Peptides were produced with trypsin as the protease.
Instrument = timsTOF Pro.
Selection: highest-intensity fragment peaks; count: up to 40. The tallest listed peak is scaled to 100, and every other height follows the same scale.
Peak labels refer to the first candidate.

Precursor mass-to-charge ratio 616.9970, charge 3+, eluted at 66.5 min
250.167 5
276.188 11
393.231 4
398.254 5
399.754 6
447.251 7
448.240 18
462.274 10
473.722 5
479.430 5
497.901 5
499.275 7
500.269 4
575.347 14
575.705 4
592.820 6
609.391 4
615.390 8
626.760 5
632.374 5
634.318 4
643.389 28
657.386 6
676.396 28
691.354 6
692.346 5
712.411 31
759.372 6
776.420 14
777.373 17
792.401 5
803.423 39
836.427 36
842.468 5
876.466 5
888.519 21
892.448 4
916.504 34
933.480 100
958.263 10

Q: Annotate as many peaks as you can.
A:
y5: 575.347
y6: 676.396
y7: 836.427
y8: 933.480
b5: 643.389
b6: 803.423
b7: 916.504

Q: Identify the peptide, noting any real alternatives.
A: YIRPIC(cam)IPC(cam)TISSIR - 99%

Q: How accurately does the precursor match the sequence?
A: The calculated m/z equals 616.9989; accordingly, the error equals -3.1 ppm.

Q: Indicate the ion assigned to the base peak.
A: Identity of m/z 933.480: y8 - the last 8 residues (PCTISSIR), charge 1+.

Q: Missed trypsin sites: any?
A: None present.

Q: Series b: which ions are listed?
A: b5, b6 and b7.